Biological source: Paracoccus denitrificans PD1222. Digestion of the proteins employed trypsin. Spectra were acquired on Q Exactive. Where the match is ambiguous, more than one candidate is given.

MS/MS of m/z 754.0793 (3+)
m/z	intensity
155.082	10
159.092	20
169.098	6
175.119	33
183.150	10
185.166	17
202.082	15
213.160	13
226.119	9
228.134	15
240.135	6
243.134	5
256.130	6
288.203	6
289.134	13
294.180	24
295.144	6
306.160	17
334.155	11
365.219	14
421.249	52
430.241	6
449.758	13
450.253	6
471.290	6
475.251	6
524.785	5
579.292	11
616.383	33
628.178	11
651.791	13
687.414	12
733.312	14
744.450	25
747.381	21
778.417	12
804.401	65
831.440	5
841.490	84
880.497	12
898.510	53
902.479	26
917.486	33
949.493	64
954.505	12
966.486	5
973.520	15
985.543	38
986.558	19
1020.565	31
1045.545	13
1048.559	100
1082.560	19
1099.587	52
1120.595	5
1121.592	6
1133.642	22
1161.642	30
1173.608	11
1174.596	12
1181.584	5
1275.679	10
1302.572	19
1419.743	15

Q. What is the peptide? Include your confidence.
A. RPIFYTGGGVINSGPGASQLLR
P(correct): 0.99
Not ruled out: none

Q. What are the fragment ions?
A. 155.082 [internal-GP]; 175.119 [y1]; 185.166 [internal-VI-CO]; 202.082 [internal-NS]; 213.160 [internal-VI]; 226.119 [internal-PGA]; 228.134 [internal-IN]; 288.203 [y2]; 421.249 [y8++]; 449.758 [y9++]; 475.251 [b9++]; 524.785 [b10++]; 616.383 [y5]; 687.414 [y6]; 778.417 [b6]; 841.490 [y8]; 880.497 [y9-H2O]; 898.510 [y9]; 949.493 [b9]; 985.543 [y10]; 1020.565 [a10]; 1048.559 [b10]; 1082.560 [y11-NH3]; 1099.587 [y11]; 1133.642 [a11]; 1161.642 [b11]; 1275.679 [b12]; 1419.743 [b14]

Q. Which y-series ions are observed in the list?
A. y1, y2, y5, y6, y8, y9, y10 and y11.